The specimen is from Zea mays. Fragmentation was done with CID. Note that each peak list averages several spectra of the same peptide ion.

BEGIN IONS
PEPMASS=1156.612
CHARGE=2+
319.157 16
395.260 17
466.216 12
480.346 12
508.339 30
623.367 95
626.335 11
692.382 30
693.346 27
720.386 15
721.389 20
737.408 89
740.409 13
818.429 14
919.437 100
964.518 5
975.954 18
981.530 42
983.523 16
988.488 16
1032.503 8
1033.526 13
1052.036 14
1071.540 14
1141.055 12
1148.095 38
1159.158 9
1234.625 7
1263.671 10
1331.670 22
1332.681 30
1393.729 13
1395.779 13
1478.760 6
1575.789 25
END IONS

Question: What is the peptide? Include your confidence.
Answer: PLLALDNPFPTTLPENLFGDK
Posterior probability: 99%

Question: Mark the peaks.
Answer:
319.16  y3
395.26  b4
466.22  y4
480.35  a5
508.34  b5
623.37  b6
693.35  y6
720.39  b7-NH3
737.41  b7
919.44  y8
964.52  b9-NH3
981.53  b9
1032.50  y9
1148.10  p-NH3 2+
1234.63  y11
1263.67  b12-NH3
1331.67  y12
1332.68  y12 iso1
1393.73  b13
1478.76  y13
1575.79  y14

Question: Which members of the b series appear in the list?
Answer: b4, b5, b6, b7, b9 and b13.